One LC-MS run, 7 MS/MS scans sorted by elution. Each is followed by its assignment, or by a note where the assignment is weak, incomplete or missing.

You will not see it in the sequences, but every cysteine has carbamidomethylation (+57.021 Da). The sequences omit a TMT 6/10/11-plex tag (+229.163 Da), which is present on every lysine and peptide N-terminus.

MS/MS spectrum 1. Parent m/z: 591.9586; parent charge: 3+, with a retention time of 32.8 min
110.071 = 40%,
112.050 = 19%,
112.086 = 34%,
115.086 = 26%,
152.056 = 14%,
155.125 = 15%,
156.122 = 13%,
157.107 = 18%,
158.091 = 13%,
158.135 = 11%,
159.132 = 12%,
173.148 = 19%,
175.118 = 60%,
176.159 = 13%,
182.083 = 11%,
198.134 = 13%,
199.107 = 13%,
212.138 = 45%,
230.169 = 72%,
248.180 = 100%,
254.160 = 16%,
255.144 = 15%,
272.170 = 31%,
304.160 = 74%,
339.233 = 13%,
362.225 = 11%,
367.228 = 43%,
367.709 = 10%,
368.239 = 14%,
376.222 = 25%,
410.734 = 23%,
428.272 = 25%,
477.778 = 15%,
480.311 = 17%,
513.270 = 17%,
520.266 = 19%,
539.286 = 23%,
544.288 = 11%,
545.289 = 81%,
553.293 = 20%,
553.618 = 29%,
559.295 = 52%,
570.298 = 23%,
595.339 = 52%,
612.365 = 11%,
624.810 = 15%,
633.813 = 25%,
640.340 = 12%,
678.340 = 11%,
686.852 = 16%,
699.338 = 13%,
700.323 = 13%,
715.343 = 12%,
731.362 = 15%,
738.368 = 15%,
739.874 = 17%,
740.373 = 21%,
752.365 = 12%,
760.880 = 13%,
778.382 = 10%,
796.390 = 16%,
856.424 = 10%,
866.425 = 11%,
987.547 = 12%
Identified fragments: imm(H) 110.071, imm(R-NH3) 112.086, y(1)-H2O 157.107, y(1)-NH3 158.091, y(1) 175.118, whole tag 230.169, y(2)-H2O 254.160, y(2)-NH3 255.144, y(2) 272.170, a(1) 339.233, b(1) 367.228, b(4)-NH3 2+ 367.709, b(4) 2+ 376.222, b(5)-H3PO4 2+ 410.734, y(3) 428.272, b(2) 480.311, prec-H3PO4 3+ 559.295, b(3) 595.339, b(9)-H3PO4 2+ 624.810, y(7) 856.424
Candidate: HLDRS(+79.97)PESDRPR [near certain]

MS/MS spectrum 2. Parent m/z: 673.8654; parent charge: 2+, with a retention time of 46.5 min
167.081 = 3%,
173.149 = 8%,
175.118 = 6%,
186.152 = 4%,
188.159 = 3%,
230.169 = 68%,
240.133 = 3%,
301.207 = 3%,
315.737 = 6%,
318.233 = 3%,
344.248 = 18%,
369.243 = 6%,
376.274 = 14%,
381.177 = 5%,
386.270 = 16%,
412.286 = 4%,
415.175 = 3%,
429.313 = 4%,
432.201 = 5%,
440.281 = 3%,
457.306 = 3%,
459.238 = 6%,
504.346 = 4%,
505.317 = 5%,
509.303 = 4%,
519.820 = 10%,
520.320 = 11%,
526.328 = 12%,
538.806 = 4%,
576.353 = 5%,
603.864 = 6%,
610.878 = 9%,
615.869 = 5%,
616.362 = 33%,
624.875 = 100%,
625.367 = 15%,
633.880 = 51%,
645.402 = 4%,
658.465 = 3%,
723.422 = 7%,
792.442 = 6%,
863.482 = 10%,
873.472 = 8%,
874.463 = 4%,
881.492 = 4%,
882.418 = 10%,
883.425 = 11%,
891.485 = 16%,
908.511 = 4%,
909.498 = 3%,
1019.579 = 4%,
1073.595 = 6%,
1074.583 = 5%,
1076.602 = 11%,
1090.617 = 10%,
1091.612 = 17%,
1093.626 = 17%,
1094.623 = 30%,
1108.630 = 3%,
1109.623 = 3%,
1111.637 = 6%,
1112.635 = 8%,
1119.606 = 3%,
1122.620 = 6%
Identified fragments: whole tag 230.169, y(1) 376.274, b(1) 386.270, a(2) 429.313, b(2)-NH3 440.281, b(2) 457.306, y(2) 505.317, b(3)-H3PO4 526.328, y(3) 576.353, prec-H3PO4 2+ 624.875, y(4) 723.422, y(5)-H3PO4 792.442, y(6)-H3PO4 863.482, b(6)-H3PO4 873.472
Candidate: RAS(+79.97)FAEK [near certain]

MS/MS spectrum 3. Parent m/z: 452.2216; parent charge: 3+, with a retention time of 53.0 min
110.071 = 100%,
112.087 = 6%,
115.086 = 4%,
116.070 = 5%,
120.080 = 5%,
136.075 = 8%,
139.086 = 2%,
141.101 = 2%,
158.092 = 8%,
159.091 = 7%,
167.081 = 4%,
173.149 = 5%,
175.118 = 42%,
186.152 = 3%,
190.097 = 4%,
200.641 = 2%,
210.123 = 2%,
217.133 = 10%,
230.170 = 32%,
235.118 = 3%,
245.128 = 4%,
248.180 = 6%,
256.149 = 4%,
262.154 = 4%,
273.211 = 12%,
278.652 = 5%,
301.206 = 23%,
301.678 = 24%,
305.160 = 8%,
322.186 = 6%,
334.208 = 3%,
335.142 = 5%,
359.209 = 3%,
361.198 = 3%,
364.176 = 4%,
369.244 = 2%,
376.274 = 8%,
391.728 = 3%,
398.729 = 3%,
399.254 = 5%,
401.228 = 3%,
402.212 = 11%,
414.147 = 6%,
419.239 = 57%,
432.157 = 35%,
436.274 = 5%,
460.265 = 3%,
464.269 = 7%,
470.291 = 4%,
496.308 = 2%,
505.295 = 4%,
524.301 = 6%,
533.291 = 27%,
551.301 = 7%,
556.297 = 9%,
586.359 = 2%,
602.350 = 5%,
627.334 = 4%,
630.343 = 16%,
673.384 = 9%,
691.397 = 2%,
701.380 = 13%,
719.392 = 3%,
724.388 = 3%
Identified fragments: imm(H) 110.071, imm(R-NH3) 112.087, imm(F) 120.080, imm(Y) 136.075, y(1)-NH3 158.092, y(1) 175.118, y(3) 2+ 210.123, internal-PF-CO 217.133, whole tag 230.170, internal-HP 235.118, internal-PF 245.128, a(1) 273.211, y(4) 2+ 278.652, b(1) 301.206, y(2)-NH3 305.160, y(2) 322.186, y(3)-H2O 401.228, y(3)-NH3 402.212, y(3) 419.239, a(2) 436.274, b(2) 464.269, b(3)-H3PO4 533.291, y(4) 556.297, y(5) 627.334, b(4)-H3PO4 630.343, b(5)-H3PO4 701.380, y(6) 724.388
Candidate: AYS(+79.97)PAHPFR [near certain]

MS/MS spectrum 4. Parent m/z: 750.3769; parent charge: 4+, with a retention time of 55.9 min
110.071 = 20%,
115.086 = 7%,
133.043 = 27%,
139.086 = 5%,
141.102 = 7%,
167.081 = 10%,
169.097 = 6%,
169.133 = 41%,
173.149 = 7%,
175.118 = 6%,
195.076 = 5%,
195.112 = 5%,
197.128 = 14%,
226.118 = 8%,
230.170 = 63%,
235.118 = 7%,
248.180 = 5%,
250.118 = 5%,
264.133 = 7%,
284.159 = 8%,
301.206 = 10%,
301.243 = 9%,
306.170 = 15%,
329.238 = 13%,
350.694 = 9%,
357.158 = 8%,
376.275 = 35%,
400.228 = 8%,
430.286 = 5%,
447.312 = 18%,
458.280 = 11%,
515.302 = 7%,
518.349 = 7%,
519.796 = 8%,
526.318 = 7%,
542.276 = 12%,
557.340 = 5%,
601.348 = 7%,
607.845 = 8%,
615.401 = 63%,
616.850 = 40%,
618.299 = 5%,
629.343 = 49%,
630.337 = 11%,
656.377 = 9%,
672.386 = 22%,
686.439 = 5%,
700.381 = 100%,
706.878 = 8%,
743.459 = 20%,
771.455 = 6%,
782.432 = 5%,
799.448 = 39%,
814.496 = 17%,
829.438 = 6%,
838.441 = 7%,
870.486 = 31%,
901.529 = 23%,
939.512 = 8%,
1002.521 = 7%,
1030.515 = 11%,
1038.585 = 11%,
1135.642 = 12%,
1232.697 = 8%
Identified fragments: imm(H) 110.071, imm(C(cam)) 133.043, internal-AP-CO 141.102, internal-AP 169.097, internal-PV-CO 169.133, internal-PP 195.112, internal-PV 197.128, internal-GAP 226.118, whole tag 230.170, internal-PH 235.118, internal-PVS 284.159, a(1) 301.243, b(1) 329.238, internal-CPV 357.158, y(1) 376.275, a(2) 430.286, y(2) 447.312, b(2) 458.280, b(3) 515.302, y(3) 518.349, y(9) 2+ 519.796, a(4) 601.348, y(11)-H2O 2+ 607.845, y(4) 615.401, y(11) 2+ 616.850, b(4) 629.343, a(5) 672.386, y(5) 686.439, b(5) 700.381, y(6) 743.459, a(6) 771.455, b(6) 799.448, y(7) 814.496, b(7) 870.486, y(8) 901.529, a(8) 1002.521, b(8) 1030.515, y(9) 1038.585, y(10) 1135.642, y(11) 1232.697
Candidate: VEGNAVACPVSSAQS(+79.97)PPHSAGAPAAK [toss-up]; VEGNAVACPVS(+79.97)SAQSPPHSAGAPAAK [long shot]; VEGNAVACPVSS(+79.97)AQSPPHSAGAPAAK [long shot]
These differ only in where the modification sits.

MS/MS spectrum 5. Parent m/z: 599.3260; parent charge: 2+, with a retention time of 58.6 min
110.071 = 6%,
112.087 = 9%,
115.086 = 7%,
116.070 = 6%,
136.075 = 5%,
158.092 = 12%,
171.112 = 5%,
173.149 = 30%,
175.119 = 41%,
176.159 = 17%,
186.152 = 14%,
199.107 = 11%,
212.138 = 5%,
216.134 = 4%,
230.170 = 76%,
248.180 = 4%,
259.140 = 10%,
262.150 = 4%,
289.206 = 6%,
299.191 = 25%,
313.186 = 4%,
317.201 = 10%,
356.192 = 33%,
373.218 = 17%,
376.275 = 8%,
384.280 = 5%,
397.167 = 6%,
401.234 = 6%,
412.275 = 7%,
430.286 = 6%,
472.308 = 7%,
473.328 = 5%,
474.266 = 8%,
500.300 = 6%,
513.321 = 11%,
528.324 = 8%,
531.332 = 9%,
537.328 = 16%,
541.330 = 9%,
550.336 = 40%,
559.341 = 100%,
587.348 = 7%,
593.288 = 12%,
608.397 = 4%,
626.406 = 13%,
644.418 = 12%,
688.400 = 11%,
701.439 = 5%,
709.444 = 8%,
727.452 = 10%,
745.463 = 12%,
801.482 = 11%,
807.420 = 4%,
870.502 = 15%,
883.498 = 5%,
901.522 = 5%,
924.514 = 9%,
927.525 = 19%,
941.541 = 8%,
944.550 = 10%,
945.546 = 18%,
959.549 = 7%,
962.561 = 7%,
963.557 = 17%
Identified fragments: imm(R-NH3) 112.087, y(1)-NH3 158.092, y(1) 175.119, whole tag 230.170, y(2)-NH3 259.140, y(3)-NH3 356.192, y(3) 373.218, b(1) 397.167, b(2)-H3PO4 412.275, y(4) 474.266, b(3)-H3PO4 513.321, prec-H3PO4 2+ 550.336, y(5) 587.348, b(3)-H2O 593.288, b(4)-H3PO4 626.406, y(6) 688.400, b(5)-H3PO4 727.452, y(7) 801.482, b(5)-H2O 807.420
Candidate: S(+79.97)LTLTPTR [near certain]

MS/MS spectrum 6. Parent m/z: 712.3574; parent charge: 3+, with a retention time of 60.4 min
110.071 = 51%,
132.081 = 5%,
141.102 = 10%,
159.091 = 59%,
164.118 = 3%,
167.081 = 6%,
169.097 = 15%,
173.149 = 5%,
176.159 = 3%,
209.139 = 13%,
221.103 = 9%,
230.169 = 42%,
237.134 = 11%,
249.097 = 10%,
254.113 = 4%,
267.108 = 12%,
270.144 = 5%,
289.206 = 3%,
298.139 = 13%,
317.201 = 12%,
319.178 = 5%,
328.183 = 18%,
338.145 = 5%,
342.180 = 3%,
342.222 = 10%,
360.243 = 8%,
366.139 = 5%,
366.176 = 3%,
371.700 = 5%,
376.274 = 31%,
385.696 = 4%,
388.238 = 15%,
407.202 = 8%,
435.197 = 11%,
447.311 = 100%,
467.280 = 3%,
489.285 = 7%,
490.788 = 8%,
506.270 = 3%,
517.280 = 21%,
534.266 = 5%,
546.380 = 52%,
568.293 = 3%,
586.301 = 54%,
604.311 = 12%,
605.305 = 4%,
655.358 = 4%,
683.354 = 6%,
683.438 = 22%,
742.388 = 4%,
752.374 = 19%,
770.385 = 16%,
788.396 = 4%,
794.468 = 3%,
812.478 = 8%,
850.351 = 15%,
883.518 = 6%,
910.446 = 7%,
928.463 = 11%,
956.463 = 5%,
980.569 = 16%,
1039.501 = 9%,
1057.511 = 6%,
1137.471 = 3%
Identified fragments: imm(H) 110.071, internal-PA-CO 141.102, imm(W) 159.091, internal-PA 169.097, internal-HV-CO 209.139, whole tag 230.169, internal-HV 237.134, internal-EH-H2O 249.097, internal-EH 267.108, internal-TPA 270.144, a(1) 289.206, internal-PAE 298.139, b(1) 317.201, internal-AEH 338.145, y(4) 2+ 342.222, a(2) 360.243, internal-EHV 366.176, y(1) 376.274, b(2) 388.238, internal-PAEH 435.197, y(2) 447.311, a(3) 489.285, y(7) 2+ 490.788, b(3) 517.280, internal-PAEHV 534.266, y(3) 546.380, b(4)-H3PO4 586.301, internal-PAEHVA 605.305, b(5)-H3PO4 683.354, y(4) 683.438, b(6)-H3PO4 770.385, y(5)-H2O 794.468, y(5) 812.478, b(6)-H2O 850.351, y(6) 883.518, b(7)-H3PO4 956.463, y(7) 980.569, b(8)-H3PO4 1057.511, b(8)-H2O 1137.471
Candidate: SAES(+79.97)PSWTPAEHVAK [likely]; SAESPSWT(+79.97)PAEHVAK [long shot]; SAESPS(+79.97)WTPAEHVAK [long shot]
These differ only in where the modification sits.

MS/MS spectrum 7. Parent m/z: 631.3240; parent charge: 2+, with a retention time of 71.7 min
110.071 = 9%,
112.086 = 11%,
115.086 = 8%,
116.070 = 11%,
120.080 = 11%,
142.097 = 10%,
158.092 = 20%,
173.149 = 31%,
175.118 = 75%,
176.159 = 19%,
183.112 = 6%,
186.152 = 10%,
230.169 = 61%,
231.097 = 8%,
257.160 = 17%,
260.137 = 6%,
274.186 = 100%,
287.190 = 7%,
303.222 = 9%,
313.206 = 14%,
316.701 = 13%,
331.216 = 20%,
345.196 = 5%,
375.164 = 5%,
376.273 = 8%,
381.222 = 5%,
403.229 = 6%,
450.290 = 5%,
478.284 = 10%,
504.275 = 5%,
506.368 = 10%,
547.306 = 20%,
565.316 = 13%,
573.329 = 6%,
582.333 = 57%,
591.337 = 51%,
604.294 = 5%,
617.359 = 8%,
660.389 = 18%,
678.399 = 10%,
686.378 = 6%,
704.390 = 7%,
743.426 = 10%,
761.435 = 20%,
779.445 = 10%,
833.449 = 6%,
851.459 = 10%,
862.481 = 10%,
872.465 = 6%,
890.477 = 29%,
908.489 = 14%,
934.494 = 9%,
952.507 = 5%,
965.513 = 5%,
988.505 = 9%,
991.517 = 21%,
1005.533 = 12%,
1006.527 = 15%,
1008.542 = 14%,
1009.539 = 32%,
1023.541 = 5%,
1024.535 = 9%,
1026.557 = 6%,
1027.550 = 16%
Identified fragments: imm(R-NH3) 112.086, imm(F) 120.080, y(1)-NH3 158.092, y(1) 175.118, whole tag 230.169, internal-TE 231.097, y(2)-NH3 257.160, y(2) 274.186, a(1) 303.222, b(1) 331.216, y(3) 403.229, a(2) 450.290, b(2) 478.284, y(4) 504.275, b(3)-H3PO4 547.306, prec-H3PO4 2+ 582.333, y(5) 617.359, b(4)-H3PO4 660.389, y(6)-H3PO4 686.378, b(5)-H3PO4 761.435, y(7)-H3PO4 833.449, b(6)-H3PO4 890.477
Candidate: TFS(+79.97)LTEVR [likely]; TFSLT(+79.97)EVR [long shot]
These differ only in where the modification sits.

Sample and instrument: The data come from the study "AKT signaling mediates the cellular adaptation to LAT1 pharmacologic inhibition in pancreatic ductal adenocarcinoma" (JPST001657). Source organism: Homo sapiens. Digested with trypsin. Acquired on Q Exactive.